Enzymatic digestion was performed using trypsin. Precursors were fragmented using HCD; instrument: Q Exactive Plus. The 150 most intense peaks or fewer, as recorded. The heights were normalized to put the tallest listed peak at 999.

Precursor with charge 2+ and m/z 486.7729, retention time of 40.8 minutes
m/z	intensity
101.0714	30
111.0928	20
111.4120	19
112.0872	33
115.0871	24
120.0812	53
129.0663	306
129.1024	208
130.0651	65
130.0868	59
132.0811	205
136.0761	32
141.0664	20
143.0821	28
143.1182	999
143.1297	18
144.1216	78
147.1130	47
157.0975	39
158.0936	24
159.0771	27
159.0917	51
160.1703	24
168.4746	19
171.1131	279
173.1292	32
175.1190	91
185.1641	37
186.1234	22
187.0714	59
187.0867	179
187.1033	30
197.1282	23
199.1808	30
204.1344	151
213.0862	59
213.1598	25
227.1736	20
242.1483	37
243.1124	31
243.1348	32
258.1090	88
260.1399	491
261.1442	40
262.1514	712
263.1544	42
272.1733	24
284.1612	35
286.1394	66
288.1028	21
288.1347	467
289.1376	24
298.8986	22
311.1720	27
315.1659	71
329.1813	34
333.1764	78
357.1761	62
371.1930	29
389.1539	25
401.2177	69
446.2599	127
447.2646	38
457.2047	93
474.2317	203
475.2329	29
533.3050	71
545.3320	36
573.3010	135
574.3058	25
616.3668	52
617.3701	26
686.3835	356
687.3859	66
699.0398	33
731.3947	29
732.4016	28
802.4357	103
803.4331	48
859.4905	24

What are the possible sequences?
{"GIADAVLEGK": 0.99}

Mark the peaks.
* 129.1024 = y1-H2O
* 130.0868 = y1-NH3
* 143.1182 = a2
* 144.1216 = a2 isotope
* 147.1130 = y1
* 171.1131 = b2
* 186.1234 = y2-H2O
* 204.1344 = y2
* 242.1483 = b3
* 258.1090 = internal ADA
* 286.1394 = internal DAV
* 315.1659 = y3-H2O
* 329.1813 = a4
* 333.1764 = y3
* 357.1761 = b4
* 371.1930 = internal IADA
* 446.2599 = y4
* 447.2646 = y4 isotope
* 545.3320 = y5
* 616.3668 = y6
* 617.3701 = y6 isotope
* 731.3947 = y7
* 732.4016 = y7 isotope
* 802.4357 = y8
* 803.4331 = y8 isotope

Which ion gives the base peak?
The annotation at m/z 143.1182 is a2, which stands for the first 2 residues (GI), charge 1+, minus CO.

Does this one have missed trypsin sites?
None present.

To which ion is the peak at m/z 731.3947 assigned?
m/z 731.3947 is y7: the last 7 residues (DAVLEGK), charge 1+.

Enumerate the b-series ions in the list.
b2, b3 and b4.